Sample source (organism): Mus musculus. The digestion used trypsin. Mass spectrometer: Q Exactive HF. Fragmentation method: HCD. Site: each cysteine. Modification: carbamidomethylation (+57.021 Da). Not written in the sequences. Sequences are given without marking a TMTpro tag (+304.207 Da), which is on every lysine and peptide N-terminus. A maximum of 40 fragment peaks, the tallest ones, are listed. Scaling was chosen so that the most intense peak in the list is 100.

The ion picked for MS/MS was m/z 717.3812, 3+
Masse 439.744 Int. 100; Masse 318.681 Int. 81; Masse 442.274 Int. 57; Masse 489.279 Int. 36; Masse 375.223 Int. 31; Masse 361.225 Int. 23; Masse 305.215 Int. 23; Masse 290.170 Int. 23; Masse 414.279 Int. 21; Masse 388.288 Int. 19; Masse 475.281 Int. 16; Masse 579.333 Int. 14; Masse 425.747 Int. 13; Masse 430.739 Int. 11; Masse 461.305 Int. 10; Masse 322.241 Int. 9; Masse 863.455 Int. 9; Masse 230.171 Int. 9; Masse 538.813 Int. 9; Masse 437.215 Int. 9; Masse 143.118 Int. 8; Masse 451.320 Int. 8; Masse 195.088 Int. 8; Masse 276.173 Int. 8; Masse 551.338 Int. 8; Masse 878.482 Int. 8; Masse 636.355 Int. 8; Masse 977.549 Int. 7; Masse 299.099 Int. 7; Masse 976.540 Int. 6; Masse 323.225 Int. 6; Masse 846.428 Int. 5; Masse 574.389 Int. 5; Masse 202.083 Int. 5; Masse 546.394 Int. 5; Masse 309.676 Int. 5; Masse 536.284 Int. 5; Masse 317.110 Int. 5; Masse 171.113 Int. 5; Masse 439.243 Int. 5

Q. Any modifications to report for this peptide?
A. Yes, specifically phosphorylation on S12.

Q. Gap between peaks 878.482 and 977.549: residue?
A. Delta = 99.067; match: valine (V) (residue mass 99.068).

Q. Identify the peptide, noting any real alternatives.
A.
  HHGLEVVIKNDS[Phospho]N - confident

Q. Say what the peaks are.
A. 143.118 [GL-CO internal] | 171.113 [GL internal] | 195.088 [HG internal] | 202.083 [y2-H3PO4] | 290.170 [b2++] | 305.215 [tag ion] | 309.676 [b3-H2O++] | 317.110 [y3-H3PO4] | 318.681 [b3++] | 375.223 [b4++] | 414.279 [a1] | 430.739 [b5-H2O++] | 437.215 [HGLE internal] | 439.744 [b5++] | 442.274 [b1] | 489.279 [b6++] | 538.813 [b7++] | 546.394 [IK internal] | 551.338 [a2] | 579.333 [b2] | 636.355 [b3] | 846.428 [y12-NH3++] | 863.455 [y5-H3PO4] | 878.482 [b5] | 976.540 [y6-H3PO4] | 977.549 [b6]

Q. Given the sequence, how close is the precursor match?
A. A theoretical m/z of 717.3799 puts the error at +1.8 ppm.

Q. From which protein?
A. Upstream stimulatory factor 1 (Usf1, Q61069), residues 298 to 310.